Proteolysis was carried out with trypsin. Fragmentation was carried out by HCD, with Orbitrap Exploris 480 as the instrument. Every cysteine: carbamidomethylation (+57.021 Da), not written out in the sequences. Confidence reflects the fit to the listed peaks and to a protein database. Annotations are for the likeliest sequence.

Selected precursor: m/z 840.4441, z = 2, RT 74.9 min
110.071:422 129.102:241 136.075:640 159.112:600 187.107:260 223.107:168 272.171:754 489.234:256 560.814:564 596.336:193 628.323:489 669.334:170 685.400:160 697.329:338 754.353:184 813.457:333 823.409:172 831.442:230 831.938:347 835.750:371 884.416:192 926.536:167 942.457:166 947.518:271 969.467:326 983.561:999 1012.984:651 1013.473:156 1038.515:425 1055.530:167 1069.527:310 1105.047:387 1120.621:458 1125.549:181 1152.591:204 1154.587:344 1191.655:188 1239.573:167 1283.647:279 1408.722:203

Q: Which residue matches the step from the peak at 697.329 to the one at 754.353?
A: The difference is 57.024, which corresponds to glycine (G), residue mass 57.021.

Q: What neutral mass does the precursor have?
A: 1678.874 Da, which is the difference m/z − 1.00728 multiplied by 2.

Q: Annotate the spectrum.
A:
ion	m/z
y2 +PR	272.17
y6	685.40
y7 +Q	813.46
y8 +I	926.54
y9 +G	983.56
y10 +H	1120.62
y10++	560.81
y11 +A	1191.66
y11++	596.34
b4	489.23
b6 +AH	697.33
b7 +G	754.35
b13	1408.72
a6	669.33
precursor-H2O++	831.44
precursor-NH3++	831.94
Imm-H	110.07
Imm-Y	136.08

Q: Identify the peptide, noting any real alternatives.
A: [-17.0265]-QTLYAHGIQSNLVPR
How sure: firm
Apparently also in the isolation window: LAEEREVDLVEISPNAQPPVCR/3 at m/z 841.09, with y5 628.32, b8 942.46, y9 1038.52, b9 1055.53, y10 1125.55, b11 1283.65